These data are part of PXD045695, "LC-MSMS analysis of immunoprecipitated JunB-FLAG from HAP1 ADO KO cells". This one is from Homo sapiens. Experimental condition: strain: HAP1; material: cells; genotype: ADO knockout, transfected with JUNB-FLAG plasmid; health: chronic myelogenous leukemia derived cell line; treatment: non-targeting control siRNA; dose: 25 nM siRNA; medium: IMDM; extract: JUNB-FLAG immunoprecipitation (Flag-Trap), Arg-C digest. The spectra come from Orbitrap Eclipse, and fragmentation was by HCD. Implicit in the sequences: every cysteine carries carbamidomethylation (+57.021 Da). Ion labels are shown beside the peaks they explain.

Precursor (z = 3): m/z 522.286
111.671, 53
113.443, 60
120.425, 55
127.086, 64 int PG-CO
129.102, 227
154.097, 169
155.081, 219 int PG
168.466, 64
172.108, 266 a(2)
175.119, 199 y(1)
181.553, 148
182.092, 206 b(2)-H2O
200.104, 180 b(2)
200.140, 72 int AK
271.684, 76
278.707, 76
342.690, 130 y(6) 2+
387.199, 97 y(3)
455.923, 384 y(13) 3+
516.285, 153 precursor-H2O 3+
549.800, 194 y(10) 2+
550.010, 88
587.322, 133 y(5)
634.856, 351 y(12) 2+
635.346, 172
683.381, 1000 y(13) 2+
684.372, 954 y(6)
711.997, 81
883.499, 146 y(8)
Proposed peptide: QAPGLSQAKPSLPDR - 99%
PTMs: none
Formula: C67H113N21O22
Explained intensity: 79%
Backbone bonds with an ion: 8 of 14
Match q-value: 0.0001
Neutral mass: 1563.836 Da